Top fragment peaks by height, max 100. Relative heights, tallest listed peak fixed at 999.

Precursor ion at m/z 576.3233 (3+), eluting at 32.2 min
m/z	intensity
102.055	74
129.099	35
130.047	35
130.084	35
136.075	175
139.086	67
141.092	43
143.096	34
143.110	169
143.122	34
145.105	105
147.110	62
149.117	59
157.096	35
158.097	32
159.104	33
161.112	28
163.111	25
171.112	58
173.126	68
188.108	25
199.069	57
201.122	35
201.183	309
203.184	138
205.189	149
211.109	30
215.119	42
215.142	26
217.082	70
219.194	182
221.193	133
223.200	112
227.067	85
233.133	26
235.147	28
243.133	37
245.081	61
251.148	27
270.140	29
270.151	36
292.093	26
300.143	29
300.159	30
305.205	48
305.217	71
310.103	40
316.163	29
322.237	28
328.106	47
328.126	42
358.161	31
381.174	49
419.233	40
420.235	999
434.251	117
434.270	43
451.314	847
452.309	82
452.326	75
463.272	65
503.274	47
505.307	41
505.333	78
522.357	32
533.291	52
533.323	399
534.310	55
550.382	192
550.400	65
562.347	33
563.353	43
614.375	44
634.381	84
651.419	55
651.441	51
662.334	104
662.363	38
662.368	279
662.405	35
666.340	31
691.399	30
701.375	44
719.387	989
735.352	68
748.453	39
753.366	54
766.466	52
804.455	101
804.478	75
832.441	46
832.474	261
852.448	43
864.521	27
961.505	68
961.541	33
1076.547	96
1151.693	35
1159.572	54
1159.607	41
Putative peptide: (itraq8)-DIEGLEDTVK(itraq8) [0.99]
Calculated mass: 1725.9610 Da
Explained intensity: 52%
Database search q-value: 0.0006
Protein match: Gamma-interferon-inducible protein 16 (ESCO2, A0ABI7XKR8)
Location: 71-80
Measured neutral mass: 1725.948 Da
Order not fixed by the main ion series: none
Fragment matches: 451.314 -> y1 | 550.382 -> y2 | 651.441 -> y3 | 766.466 -> y4 | 420.235 -> b1 | 533.323 -> b2 | 662.368 -> b3 | 719.387 -> b4 | 832.474 -> b5 | 961.505 -> b6 | 1076.547 -> b7 | 748.453 -> y4-H2O | 701.375 -> b4-H2O | 1159.572 -> b8-H2O | 505.333 -> a2 | 634.381 -> a3 | 804.478 -> a5 | 171.112 -> GL internal | 201.122 -> TV internal | 217.082 -> DT internal | 243.133 -> IE internal | 358.161 -> LED internal | 102.055 -> Imm-E

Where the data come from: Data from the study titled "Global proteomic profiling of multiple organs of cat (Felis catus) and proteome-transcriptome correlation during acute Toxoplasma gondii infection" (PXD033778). organism=Felis catus. Recorded for this sample: time: 7 days post-infection. Protein cleavage by trypsin. The spectra were recorded on TripleTOF 5600.